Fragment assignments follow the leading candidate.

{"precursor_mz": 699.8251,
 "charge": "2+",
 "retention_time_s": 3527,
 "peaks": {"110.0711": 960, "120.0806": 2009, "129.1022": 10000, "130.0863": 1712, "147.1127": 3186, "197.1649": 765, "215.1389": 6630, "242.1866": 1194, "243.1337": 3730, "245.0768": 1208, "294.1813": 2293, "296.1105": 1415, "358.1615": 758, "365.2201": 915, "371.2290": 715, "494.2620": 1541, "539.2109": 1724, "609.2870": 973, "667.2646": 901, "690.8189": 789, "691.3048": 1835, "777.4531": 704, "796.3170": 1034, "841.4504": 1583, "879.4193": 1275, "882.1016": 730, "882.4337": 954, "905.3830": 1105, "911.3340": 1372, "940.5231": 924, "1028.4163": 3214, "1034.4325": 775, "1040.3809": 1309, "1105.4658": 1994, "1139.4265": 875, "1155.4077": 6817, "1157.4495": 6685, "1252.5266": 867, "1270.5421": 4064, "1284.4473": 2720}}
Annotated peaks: 129.1022 y_1-18; 1157.4495 y_10; 1270.5421 y_11; 1028.4163 y_9; 147.1127 y_1; 294.1813 y_2; 120.0806 Imm-F; 1105.4658 b_10; 691.3048 precursor-17(2+); 130.0863 y_1-17; 494.2620 y_4; 879.4193 y_8; 245.0768 int. DE; 242.1866 b_2; 905.3830 b_8; 609.2870 y_5; 365.2201 y_3; 1252.5266 b_11; 690.8189 precursor-18(2+); 1034.4325 b_9; 371.2290 b_3
Plausible peptides:
- KLEC[Methylthio]GNVDEAFK | 0.99
Modified residues: methylthio (MMTS) blocking on C4
Formula: C59H95N15O20S2
Calculated mass: 1397.6319 Da
Mass error: +2.7 ppm
Intensity explained: 57%
Cleavages seen: 9 of 11
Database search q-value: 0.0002
Source protein: Aldehyde oxidase 1 (Aox1, Q9Z0U5)
Location: 717-728
Species: Rattus norvegicus
Stretches of unproven order: G5-V7
Probably mixed in: IEDEDEQGWC[Methylthio]K (2+, m/z 699.27): 243.1337 b_2; 296.1105 y_2; 358.1615 b_3; 539.2109 y_4; 667.2646 y_5; 911.3340 y_7; 1040.3809 y_8; 1155.4077 y_9; 1284.4473 y_10

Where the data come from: In terms of species, the sample is from Rattus norvegicus. Recorded for this sample: strain: BXH6 recombinant inbred; material: liver; genotype: wild type. Enzyme: trypsin. Spectra from Orbitrap Exploris 480, fragmentation method HCD.